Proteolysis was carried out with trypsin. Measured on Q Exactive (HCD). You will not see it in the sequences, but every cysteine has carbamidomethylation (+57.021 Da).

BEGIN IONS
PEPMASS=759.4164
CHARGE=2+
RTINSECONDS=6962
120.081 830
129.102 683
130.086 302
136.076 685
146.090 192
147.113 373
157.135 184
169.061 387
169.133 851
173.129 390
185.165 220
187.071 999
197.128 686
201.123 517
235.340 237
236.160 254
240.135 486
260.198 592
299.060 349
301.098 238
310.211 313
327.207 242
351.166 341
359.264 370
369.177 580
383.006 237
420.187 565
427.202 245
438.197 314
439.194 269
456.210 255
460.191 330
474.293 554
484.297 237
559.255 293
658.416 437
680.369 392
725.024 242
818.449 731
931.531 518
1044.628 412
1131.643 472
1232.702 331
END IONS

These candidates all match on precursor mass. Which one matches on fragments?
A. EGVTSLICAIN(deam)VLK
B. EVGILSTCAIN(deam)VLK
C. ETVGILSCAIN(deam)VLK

A.

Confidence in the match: 99%
Marked peaks: 129.102: y1-H2O+ | 130.086: y1-NH3+ | 147.113: y1+ | 169.061: b2-H2O+ | 173.129: int(VT-CO) | 187.071: b2+ | 201.123: int(VT) | 260.198: y2+ | 359.264: y3+ | 369.177: b4-H2O+ | 456.210: b5-H2O+ | 460.191: int(CAIN(deam)) | 474.293: y4+ | 658.416: y6+ | 818.449: y7+ | 931.531: y8+ | 1044.628: y9+ | 1131.643: y10+ | 1232.702: y11+